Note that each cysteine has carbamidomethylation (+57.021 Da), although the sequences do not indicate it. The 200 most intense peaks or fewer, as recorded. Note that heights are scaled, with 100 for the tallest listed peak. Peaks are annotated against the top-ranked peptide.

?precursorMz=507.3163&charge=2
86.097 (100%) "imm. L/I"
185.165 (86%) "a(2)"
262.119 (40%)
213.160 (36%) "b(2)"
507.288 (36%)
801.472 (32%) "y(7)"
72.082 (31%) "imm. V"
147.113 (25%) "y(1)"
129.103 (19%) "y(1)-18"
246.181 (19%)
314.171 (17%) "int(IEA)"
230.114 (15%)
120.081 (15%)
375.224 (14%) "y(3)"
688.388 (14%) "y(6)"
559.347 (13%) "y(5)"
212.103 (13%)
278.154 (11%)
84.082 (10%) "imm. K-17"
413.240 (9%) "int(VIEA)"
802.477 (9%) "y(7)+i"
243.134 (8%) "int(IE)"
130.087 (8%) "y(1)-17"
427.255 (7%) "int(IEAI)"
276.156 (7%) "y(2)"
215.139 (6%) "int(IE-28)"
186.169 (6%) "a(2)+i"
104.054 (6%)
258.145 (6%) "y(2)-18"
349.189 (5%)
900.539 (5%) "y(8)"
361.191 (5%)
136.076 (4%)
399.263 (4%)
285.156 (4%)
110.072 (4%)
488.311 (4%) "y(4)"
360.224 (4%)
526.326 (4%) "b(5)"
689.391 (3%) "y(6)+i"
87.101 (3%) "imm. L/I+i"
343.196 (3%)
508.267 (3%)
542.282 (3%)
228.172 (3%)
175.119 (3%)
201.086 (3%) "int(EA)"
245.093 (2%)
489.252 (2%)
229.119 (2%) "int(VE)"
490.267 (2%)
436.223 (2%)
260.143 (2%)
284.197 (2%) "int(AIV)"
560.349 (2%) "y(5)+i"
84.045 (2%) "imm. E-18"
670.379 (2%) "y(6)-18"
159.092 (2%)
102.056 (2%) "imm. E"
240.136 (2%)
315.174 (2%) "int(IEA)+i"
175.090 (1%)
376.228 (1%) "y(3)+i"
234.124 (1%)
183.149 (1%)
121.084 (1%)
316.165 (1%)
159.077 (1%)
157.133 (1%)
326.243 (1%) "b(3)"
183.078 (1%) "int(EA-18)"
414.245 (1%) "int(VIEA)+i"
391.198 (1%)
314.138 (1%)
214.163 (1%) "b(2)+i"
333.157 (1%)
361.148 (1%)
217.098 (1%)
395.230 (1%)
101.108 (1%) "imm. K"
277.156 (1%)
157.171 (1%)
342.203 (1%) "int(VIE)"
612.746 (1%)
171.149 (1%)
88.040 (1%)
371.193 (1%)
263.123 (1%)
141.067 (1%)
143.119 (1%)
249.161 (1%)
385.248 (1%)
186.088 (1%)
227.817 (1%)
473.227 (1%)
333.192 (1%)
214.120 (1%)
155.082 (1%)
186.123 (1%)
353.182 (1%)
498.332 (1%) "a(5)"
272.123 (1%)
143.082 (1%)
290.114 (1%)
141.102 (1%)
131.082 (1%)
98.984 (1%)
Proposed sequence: LVIEAIVEK
Confidence: near certain
Mods: none
Backbone bonds with an ion: 8 of 8
Source protein: 3-hydroxyacyl-CoA dehydrogenase (Pden_0197, A1AYG9)
Location: 89-97
Protein's organism: Paracoccus denitrificans
Precursor neutral mass: 1012.618 Da
Order not fixed by the main ion series: none

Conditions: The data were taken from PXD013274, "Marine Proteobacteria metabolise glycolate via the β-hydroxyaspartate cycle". Species: Paracoccus denitrificans PD1222. Mid-exponential cells in minimal medium with succinate or glycolate; SDS lysis with heat and sonication, TCEP reduction, iodoacetamide alkylation, SP3 cleanup, trypsin digestion, C18 desalting; LC-MS/MS on Q Exactive. Conditions of this sample: strain: PD1222; material: cells; time: mid-exponential phase; extract: SDS lysate, tryptic peptides (SP3). The digesting enzyme was trypsin. Source instrument: Q Exactive.